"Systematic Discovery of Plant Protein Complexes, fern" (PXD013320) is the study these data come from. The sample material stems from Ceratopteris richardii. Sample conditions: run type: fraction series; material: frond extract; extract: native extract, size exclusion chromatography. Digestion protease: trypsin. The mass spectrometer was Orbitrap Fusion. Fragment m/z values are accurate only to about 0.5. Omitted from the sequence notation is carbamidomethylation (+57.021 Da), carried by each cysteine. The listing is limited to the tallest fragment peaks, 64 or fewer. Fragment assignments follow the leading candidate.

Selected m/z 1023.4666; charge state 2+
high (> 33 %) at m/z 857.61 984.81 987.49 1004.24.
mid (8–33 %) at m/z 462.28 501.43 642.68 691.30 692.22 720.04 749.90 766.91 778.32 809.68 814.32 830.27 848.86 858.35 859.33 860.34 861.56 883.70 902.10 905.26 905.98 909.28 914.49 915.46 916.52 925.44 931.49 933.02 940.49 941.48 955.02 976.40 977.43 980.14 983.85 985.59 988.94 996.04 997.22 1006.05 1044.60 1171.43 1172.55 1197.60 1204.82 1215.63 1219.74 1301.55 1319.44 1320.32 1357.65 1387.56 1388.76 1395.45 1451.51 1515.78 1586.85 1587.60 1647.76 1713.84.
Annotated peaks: y(6) at 691.30 | y(7) at 778.32 | y(15)²⁺ at 857.61 | b(8)-NH3 at 858.35 | b(8)-NH3 13C at 859.33 | y(16)²⁺ at 914.49 | y(8) at 941.48 | b(9)-NH3 or y(17)²⁺ at 987.49 | b(9) at 1004.24 | y(10) at 1171.43 | y(10) 13C at 1172.55 | y(12) at 1387.56 | y(13) at 1515.78 | y(15) at 1713.84
Matches: {"AFNPTQSEETYSMVTANR": "99%"}
Formula: C86H132N24O32S
Calculated mass: 2044.9160 Da
Cleavages seen: 9 of 17
Measured neutral mass: 2044.919 Da
Residues whose order the peaks leave open: A1-F2, P4-T5, S7-E8, M13-R18